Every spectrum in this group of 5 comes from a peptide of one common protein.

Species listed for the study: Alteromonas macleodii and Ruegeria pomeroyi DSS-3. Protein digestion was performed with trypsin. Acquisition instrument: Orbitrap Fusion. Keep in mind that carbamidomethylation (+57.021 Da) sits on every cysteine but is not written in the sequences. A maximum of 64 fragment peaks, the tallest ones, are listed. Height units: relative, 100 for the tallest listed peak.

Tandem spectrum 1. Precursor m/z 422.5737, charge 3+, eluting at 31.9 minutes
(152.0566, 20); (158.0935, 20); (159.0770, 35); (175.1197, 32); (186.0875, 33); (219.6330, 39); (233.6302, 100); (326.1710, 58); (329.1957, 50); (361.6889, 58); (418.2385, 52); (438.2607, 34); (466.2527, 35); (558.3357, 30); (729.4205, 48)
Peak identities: b4^2+ 233.6302, b6^2+ 326.1710, b7^2+ 361.6889, b3 329.1957, y7 729.4205, b4 466.2527, a4 438.2607, internal AN 186.0875, internal AN-CO 158.0935
Shortlist:
1. RTAHANALQGVK (confidence 99%)

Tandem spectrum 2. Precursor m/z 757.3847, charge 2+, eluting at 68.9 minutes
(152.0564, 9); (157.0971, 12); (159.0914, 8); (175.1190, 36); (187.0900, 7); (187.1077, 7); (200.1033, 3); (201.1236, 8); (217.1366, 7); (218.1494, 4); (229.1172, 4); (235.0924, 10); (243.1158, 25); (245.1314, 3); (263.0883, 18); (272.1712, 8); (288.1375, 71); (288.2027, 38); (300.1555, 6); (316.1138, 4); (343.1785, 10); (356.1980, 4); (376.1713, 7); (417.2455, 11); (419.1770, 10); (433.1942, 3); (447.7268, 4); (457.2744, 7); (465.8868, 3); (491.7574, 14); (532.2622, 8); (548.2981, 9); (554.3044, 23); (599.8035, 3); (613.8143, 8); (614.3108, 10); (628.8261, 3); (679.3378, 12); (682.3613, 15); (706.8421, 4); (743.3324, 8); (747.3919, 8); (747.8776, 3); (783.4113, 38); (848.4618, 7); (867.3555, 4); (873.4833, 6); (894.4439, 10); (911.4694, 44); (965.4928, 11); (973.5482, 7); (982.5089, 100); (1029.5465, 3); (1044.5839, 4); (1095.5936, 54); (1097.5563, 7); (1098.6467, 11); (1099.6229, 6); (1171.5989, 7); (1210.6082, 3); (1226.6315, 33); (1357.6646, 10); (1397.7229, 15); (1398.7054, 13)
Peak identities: y8 982.5089, b3 288.1375, y9 1095.5936, y7 911.4694, y6 783.4113, y2 288.2027, y1 175.1190, y10 1226.6315, y4 554.3044, internal MM 263.0883, y5 682.3613, y8^2+ 491.7574, y11^2+ 679.3378, b2 157.0971, y3 417.2455, y7-NH3 894.4439, b4 419.1770, internal MM-CO 235.0924, y11 1357.6646, y10^2+ iso1 614.3108, y9^2+ 548.2981, y10^2+ 613.8143, b5 532.2622, internal MML 376.1713, internal ML-CO 217.1366, y7-NH3^2+ 447.7268, internal ML 245.1314, internal AQ 200.1033
Shortlist:
1. GVMMLAQTQHEIR (confidence 99%)

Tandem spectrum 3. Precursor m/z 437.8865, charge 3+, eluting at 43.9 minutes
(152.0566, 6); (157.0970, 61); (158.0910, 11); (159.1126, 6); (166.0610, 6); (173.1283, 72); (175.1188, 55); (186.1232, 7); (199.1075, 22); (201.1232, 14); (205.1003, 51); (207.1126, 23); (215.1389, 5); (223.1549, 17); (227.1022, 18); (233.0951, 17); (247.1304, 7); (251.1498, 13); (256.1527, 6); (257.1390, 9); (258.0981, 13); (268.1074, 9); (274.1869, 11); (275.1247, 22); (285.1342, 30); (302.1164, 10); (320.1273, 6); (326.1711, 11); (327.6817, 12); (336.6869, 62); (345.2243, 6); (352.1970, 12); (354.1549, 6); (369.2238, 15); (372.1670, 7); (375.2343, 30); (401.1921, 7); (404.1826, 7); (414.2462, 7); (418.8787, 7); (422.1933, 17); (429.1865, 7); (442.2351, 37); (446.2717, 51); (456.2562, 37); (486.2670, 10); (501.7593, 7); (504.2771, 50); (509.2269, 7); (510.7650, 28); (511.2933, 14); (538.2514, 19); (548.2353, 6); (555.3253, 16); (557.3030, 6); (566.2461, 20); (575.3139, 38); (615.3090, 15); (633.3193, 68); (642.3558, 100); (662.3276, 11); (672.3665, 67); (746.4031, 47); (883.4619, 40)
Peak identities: y5 633.3193, y1 175.1188, y4 504.2771, y6 746.4031, y7 883.4619, y7^2+ 442.2351, y3 375.2343, y8^2+ 510.7650, b5 566.2461, a5 538.2514, internal FHH 422.1933, y5-H2O 615.3090, y2 274.1869, y1-NH3 158.0910, y4-H2O 486.2670, a4 401.1921, b4 429.1865, internal SFHH 509.2269, y10^3+ 418.8787, internal SFH 372.1670, y8-H2O^2+ 501.7593, internal SFH-H2O 354.1549, b5-H2O 548.2353
Shortlist:
1. GSFHHIEETVR (confidence 99%)
Probable co-eluting peptide: SLPETVAR, charge 2, m/z 436.74; its peaks: b2 201.1232, y3 345.2243, y4 446.2717, y5 575.3139, y6 672.3665

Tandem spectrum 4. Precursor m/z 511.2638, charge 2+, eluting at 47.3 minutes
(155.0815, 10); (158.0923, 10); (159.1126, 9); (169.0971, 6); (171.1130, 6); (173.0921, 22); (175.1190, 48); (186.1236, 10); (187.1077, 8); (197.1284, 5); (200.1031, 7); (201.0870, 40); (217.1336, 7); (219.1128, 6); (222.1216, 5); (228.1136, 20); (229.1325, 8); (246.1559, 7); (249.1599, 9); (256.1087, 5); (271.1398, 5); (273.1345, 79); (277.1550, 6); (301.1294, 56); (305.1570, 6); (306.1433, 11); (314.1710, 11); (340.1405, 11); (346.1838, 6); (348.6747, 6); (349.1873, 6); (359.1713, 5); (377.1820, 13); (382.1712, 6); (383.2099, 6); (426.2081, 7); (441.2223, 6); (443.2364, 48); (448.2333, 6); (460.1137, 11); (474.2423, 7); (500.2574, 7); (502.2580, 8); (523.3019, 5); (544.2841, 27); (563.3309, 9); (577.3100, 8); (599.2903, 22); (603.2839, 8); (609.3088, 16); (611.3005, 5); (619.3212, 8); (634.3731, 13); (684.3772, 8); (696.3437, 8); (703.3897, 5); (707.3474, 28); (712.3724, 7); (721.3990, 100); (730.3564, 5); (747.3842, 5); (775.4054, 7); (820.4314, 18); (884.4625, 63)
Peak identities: y7 721.3990, a2 273.1345, y8 884.4625, b2 301.1294, y1 175.1190, y6 634.3731, internal SAFA 377.1820, internal SAF 306.1433, y1-NH3 158.0923, y5 563.3309, y2-NH3 229.1325, precursor-H2O^2+ 502.2580, y2 246.1559, internal AF 219.1128, internal AV 171.1130, y7-H2O 703.3897
Shortlist:
1. HYSAFAVAR (confidence 99%)

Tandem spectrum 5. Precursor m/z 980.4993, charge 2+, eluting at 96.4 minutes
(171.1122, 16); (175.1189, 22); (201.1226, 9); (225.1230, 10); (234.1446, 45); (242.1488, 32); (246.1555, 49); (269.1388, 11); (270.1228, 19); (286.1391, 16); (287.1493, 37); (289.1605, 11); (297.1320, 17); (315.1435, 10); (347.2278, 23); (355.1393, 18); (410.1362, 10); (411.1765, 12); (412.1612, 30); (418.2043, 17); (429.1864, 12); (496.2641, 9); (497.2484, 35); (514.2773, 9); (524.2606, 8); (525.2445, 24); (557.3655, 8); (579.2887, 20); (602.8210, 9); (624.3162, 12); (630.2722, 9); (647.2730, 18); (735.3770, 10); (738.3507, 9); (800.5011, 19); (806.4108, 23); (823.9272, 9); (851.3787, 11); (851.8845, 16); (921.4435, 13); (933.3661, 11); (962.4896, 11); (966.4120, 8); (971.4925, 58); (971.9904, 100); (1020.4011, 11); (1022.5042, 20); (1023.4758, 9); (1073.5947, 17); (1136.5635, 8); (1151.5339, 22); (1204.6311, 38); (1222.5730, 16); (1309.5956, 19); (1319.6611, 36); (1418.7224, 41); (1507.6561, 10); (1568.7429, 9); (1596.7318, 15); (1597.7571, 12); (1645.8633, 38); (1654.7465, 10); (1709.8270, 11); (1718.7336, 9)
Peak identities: precursor-NH3^2+ 971.9904, precursor-H2O^2+ 971.4925, y2 234.1446, y13 1418.7224, y11 1204.6311, y16 1645.8633, a2 287.1493, y12 1319.6611, b4-NH3 412.1612, b5-NH3 525.2445, y3 347.2278, y7 800.5011, b3-NH3 355.1393, b2-H2O 297.1320, y10 1073.5947, internal GI 171.1122, b15-NH3 1596.7318, b6-NH3 624.3162, b4-H2O 411.1765, b4 429.1864, b16-NH3 1709.8270, b2 315.1435, internal IS 201.1226, b7-H2O 738.3507, y11^2+ 602.8210, y5 557.3655, b5-H2O 524.2606
Shortlist:
1. QWGGIVDMTGDRSPIISK (confidence 99%)

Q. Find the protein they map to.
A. Sarcosine oxidase subunit beta (SPO2348, Q5LQY4, Ruegeria pomeroyi).

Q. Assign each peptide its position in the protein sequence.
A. HYSAFAVAR (3-11), GVMMLAQTQHEIR (117-129), RTAHANALQGVK (133-144), GSFHHIEETVR (307-317), QWGGIVDMTGDRSPIISK (334-351).

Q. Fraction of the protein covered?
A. Covered: 63 of 414 residues = 15%.